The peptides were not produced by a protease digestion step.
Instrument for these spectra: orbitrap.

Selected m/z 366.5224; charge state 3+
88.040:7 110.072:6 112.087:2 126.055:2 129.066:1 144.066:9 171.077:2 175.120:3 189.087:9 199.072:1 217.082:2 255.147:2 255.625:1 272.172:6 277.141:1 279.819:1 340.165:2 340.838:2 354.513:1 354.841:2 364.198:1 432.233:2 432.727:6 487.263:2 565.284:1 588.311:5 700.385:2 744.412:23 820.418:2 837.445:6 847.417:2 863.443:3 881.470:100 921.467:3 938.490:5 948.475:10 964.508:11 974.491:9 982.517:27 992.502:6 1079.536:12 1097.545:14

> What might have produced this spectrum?
DTHRTNTPR
Probability: 0.90

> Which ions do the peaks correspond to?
{"175.120": "y1+", "272.172": "y2+", "487.263": "y4+", "588.311": "y5+", "744.412": "y6+", "881.470": "y7+", "982.517": "y8+", "217.082": "b2+", "255.625": "b4++", "255.147": "y2-NH3+", "364.198": "y6-NH3++", "432.233": "y7-H2O++", "432.727": "y7-NH3++", "964.508": "y8-H2O+", "199.072": "b2-H2O+", "88.040": "a1+", "189.087": "a2+", "1097.545": "parent+", "110.072": "imm. H", "112.087": "imm. R-NH3"}

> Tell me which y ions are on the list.
y1, y2, y4, y5, y6, y7 and y8.

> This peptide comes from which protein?
Neugrin (NGRN, Q9NPE2), residues 197 to 205.